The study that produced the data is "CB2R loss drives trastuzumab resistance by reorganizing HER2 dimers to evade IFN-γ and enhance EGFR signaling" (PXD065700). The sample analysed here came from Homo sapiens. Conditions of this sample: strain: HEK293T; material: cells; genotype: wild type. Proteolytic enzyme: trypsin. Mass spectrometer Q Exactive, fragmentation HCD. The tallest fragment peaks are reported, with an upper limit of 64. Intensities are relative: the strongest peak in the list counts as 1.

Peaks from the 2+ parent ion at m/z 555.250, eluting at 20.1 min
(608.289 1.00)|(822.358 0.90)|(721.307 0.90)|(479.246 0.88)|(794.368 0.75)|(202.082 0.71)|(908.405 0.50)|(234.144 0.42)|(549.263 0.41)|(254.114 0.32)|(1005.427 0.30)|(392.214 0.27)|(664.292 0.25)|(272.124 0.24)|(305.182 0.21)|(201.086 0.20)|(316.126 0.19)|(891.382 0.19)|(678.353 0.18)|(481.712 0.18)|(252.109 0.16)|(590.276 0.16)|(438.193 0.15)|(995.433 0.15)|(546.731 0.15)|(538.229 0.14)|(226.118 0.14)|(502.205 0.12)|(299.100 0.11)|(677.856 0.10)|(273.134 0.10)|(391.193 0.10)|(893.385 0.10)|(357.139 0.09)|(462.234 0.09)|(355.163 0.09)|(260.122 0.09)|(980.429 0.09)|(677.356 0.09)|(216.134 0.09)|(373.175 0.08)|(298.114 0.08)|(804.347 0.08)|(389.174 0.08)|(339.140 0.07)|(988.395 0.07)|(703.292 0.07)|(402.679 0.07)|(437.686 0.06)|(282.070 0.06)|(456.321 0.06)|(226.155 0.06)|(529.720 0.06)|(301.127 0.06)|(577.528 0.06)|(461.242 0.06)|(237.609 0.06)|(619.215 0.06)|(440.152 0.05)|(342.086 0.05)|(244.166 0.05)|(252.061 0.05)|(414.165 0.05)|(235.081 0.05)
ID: NSNWESSASK
Chance of being right: 99%
Elemental formula: C45H68N14O19
Theoretical neutral mass: 1108.4785 Da
Explained intensity: 47%
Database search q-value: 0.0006
Observed mass: 1108.485 Da
Annotated peaks: [(202.082, "b2"), (216.134, "y2-H2O"), (234.144, "y2"), (273.134, "internal NW-CO"), (298.114, "b3-H2O"), (299.100, "b3-NH3"), (301.127, "internal NW"), (305.182, "y3"), (316.126, "b3"), (389.174, "y7-NH3^2"), (392.214, "y4"), (479.246, "y5"), (502.205, "b4"), (546.731, "prec-NH3^2"), (590.276, "y6-H2O"), (608.289, "y6"), (794.368, "y7"), (891.382, "y8-NH3"), (908.405, "y8")]